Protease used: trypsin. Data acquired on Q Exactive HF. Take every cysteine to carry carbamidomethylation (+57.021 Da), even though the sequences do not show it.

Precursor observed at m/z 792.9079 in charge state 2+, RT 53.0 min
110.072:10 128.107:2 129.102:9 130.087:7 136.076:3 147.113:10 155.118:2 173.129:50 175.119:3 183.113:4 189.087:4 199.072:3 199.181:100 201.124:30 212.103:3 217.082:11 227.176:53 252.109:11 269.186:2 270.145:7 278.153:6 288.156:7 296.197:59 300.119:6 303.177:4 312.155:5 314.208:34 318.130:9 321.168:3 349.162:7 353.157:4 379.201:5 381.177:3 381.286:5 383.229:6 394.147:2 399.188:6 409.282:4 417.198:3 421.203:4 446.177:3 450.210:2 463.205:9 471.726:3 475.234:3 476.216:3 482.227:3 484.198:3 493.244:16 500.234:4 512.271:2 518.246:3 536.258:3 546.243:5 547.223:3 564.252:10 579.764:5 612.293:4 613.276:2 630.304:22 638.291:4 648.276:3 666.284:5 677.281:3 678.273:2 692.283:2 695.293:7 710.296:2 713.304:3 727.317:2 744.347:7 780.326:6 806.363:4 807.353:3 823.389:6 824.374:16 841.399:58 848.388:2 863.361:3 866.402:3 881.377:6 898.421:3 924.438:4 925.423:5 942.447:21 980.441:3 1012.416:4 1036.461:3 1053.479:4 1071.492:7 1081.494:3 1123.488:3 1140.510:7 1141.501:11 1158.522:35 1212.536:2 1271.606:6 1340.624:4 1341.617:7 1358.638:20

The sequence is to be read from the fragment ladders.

Precursor at m/z 792.9079 and 2+, hence neutral mass 1583.801 Da.

y ladder from the C-terminus, baseline water + proton = 19.018:
y1 147.113: +128.095 = K
y2 278.153: +131.040 = M
y3 379.201: +101.048 = T
y4 493.244: +114.043 = N
y5 630.304: +137.060 = H
y6 744.347: +114.043 = N
y7 841.399: +97.052 = P
y8 942.447: +101.048 = T
y9 1071.492: +129.045 = E
y10 1158.522: +87.030 = S
y11 1271.606: +113.084 = L/I
y12 1358.638: +87.032 = S
Last y -> MH+ (whole peptide): 226.17 = a mass that would fit L/I + L/I

b series read N-terminus first; origin at a proton (1.007):
b2 227.176: +226.169 = a mass that would fit L/I + L/I
b3 314.208: +87.032 = S

Combined: <226.169>SLSETPNHNTMK. These steps give only the mass of each gap. Any L could be I.

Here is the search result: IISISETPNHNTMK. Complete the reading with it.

Gap 226.169 -> II (226.168)
The peptide's calculated mass is 1583.798 Da.

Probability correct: 99%
Peak assignments: 110.072 = Imm-H; 129.102 = y1-H2O; 130.087 = y1-NH3; 147.113 = y1; 173.129 = internal-IS-CO; 183.113 = internal-IS-H2O; 189.087 = internal-SE-CO; 199.072 = internal-SE-H2O; 199.181 = a2; 201.124 = internal-IS; 212.103 = internal-PN; 217.082 = internal-SE; 227.176 = b2; 252.109 = internal-NH; 270.145 = internal-SIS-H2O; 278.153 = y2; 288.156 = internal-SIS; 296.197 = b3-H2O; 300.119 = internal-SET-H2O; 314.208 = b3; 318.130 = internal-SET; 349.162 = internal-PNH; 353.157 = internal-HNT; 379.201 = y3; 409.282 = b4-H2O; 417.198 = internal-SISE; 421.203 = y7²⁺; 450.210 = internal-TPNH; 463.205 = internal-PNHN; 471.726 = y8²⁺; 475.234 = y4-H2O; 476.216 = y4-NH3; 484.198 = internal-HNTM; 493.244 = y4; 564.252 = internal-PNHNT; 579.764 = y10²⁺; 612.293 = y5-H2O; 613.276 = y5-NH3; 630.304 = y5; 695.293 = internal-PNHNTM; 727.317 = y6-NH3; 744.347 = y6; 823.389 = y7-H2O; 824.374 = y7-NH3; 841.399 = y7; 924.438 = y8-H2O; 925.423 = y8-NH3; 942.447 = y8; 1053.479 = y9-H2O; 1071.492 = y9; 1140.510 = y10-H2O; 1141.501 = y10-NH3; 1158.522 = y10; 1271.606 = y11; 1340.624 = y12-H2O; 1341.617 = y12-NH3; 1358.638 = y12